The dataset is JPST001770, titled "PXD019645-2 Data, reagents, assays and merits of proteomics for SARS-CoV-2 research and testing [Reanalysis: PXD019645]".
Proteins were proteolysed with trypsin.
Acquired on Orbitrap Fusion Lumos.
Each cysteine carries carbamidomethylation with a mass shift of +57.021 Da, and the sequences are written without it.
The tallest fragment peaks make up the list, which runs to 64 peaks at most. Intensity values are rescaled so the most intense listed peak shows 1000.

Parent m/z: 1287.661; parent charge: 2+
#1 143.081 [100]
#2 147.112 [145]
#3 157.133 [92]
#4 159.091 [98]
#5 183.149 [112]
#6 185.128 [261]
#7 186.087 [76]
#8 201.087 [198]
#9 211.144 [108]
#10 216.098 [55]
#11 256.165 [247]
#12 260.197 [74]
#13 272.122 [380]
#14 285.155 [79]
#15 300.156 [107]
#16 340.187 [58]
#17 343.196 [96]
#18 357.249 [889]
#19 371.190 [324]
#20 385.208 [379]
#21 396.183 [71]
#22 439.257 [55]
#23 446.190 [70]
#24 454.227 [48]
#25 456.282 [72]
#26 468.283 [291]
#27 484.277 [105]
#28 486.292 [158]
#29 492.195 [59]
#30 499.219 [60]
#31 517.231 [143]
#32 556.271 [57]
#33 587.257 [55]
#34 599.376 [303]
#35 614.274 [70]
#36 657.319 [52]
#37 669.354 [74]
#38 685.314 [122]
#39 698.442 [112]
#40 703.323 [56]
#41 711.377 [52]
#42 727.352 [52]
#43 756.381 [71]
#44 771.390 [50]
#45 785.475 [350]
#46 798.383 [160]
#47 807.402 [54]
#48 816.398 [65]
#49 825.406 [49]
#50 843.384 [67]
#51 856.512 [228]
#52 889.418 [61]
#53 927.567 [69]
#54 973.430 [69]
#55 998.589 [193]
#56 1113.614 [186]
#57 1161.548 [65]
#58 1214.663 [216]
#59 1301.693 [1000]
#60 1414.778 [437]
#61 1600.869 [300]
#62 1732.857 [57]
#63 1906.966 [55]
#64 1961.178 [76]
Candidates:
1. IAAEVGQSSMWISTDAAASVLEPLK (prob. 0.99)
Modified residues: none | Molecular formula: C113H184N28O38S | Theoretical neutral mass: 2573.3047 Da | Bond coverage: 20 of 24 | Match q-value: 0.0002 | Measured neutral mass: 2573.307 Da | Stretches of unproven order: I1-A2, G6-Q7, S9-M10
Annotated peaks:
147.112,y_1+
260.197,y_2+
357.249,y_3+
486.292,y_4+
599.376,y_5+
698.442,y_6+
785.475,y_7+
856.512,y_8+
998.589,y_10+
1113.614,y_11+
1214.663,y_12+
1301.693,y_13+
1414.778,y_14+
1600.869,y_15+
185.128,b_2+
256.165,b_3+
385.208,b_4+
484.277,b_5+
669.354,b_7+
756.381,b_8+
468.283,y_4-H2O+
825.406,b_9-H2O+
157.133,a_2+
456.282,a_5+
143.081,internal-AA
183.149,internal-PL-CO
186.087,internal-GQ
201.087,internal-AE
211.144,internal-PL
216.098,internal-QS
272.122,internal-AAE
285.155,internal-VGQ
300.156,internal-AEV
340.187,internal-LEP
371.190,internal-AAEV
439.257,internal-VLEP
159.091,imm W